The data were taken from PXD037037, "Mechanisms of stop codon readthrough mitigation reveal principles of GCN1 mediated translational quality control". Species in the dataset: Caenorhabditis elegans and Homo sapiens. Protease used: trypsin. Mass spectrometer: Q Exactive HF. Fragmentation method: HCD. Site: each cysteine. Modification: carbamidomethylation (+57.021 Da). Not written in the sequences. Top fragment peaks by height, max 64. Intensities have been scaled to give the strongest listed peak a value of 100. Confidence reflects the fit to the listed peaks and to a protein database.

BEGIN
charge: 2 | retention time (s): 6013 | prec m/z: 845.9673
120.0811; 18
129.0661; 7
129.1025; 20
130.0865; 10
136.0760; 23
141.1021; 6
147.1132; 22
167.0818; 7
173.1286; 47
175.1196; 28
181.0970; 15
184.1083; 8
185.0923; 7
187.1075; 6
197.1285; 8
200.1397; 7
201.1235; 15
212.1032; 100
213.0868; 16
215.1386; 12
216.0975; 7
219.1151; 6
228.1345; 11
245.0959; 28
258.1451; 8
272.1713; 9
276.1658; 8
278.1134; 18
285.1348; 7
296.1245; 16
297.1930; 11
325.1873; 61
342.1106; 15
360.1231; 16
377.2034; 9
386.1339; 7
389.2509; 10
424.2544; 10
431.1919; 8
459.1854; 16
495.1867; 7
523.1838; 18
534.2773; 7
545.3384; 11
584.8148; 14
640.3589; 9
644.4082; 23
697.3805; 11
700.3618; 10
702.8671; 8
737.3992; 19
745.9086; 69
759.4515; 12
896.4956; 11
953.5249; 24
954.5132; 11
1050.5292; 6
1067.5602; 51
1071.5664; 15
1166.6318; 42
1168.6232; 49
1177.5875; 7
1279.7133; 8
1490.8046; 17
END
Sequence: TVPNIVNGHDVGVLTR
Estimated probability: 99%
Formula: C73H123N23O23
Calculated monoisotopic mass: 1689.9162 Da
Protein: Intestinal acid phosphatase (pho-1, Q19076)
Residues: 262-277
Neutral mass: 1689.920 Da
Residues whose order the peaks leave open: T1-V2, H9-D10, G12-V13
Peak assignments: a2 173.1286 | y1 175.1196 | b2 201.1235 | y2 276.1658 | internal PNI 325.1873 | y3 389.2509 | internal VPNI 424.2544 | y10 2+ 534.2773 | y5 545.3384 | y12 2+ 640.3589 | y6 644.4082 | y13 2+ 697.3805 | y14-NH3 2+ 737.3992 | y14 2+ 745.9086 | y8 896.4956 | y9 953.5249 | y10-NH3 1050.5292 | y10 1067.5602 | y11 1166.6318 | y12 1279.7133 | y14 1490.8046
Probably co-isolated: M[+15.9949]PDYPPEVQQLTEK, 2+, precursor 845.91. Ions: y1 147.1132 | b2 245.0959 | b3 360.1231 | y3 377.2034 | b4 523.1838 | y9 1071.5664 | y10 1168.6232